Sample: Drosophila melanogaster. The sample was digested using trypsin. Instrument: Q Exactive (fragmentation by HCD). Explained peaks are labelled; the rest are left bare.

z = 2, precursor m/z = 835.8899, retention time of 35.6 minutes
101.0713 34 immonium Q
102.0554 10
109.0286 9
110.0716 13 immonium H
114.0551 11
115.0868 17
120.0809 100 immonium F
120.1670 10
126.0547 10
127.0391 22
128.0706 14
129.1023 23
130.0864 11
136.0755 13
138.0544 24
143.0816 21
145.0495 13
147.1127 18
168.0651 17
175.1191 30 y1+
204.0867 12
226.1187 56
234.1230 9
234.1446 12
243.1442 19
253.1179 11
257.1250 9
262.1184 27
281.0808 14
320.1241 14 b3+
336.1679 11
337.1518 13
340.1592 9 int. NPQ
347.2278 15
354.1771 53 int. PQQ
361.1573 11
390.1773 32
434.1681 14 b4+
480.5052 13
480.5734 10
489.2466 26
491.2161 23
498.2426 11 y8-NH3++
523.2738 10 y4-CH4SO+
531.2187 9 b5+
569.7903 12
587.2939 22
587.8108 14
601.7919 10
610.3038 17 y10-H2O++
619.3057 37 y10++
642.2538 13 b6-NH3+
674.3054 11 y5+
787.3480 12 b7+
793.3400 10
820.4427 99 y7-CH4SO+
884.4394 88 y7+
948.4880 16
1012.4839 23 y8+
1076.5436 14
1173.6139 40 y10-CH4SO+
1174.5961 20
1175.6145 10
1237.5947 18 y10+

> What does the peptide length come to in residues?
It has 14 residues.

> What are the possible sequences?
{"GDFNPQQPLSHM[Oxidation]QR": "99%"}

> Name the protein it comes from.
Cytokine-like nuclear factor N-PAC (Ndf, Q8T079), residues 541 to 554.

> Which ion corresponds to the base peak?
The peak at m/z 120.0809 belongs to immonium F, i.e. the immonium ion of phenylalanine.

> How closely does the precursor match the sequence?
The error is +1.3 ppm, given a calculated m/z of 835.8888.